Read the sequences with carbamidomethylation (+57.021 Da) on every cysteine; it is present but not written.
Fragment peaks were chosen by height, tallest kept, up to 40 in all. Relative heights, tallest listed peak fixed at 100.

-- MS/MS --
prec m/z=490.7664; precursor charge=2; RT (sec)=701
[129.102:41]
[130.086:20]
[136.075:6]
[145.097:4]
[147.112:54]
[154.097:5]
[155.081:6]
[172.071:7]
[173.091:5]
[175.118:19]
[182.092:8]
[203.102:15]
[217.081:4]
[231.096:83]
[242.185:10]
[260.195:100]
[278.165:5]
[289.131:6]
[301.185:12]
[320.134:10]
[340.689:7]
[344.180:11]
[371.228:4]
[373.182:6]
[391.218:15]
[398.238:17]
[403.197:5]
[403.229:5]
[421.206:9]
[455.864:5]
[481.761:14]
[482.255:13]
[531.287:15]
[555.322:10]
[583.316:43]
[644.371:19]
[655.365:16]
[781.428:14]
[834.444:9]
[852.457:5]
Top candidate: QAHLQVER
Chance of being right: 99%
Mods: none
Formula: C41H69N15O13
Mass error: -1.7 ppm
Share of listed intensity explained: 20%
Backbone bonds with an ion: 5 of 7
From protein: Titin (Ttn, A2ASS6)
Taxon: Mus musculus
Observed mass: 979.518 Da
Fragment ions: 175.118 = y1, 182.092 = b2-H2O, 320.134 = b3-NH3, 391.218 = y6²⁺, 403.229 = y3, 481.761 = p-H2O²⁺, 482.255 = p-NH3²⁺, 531.287 = y4, 644.371 = y5, 781.428 = y6

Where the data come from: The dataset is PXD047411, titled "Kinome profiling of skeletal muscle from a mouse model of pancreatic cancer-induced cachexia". Species of origin: Mus musculus. The sample: strain: C57BL/6J; material: quadriceps muscle; extract: multiplexed kinase inhibitor bead enrichment. Digested with trypsin. Instrument and fragmentation method: Q Exactive HF, HCD.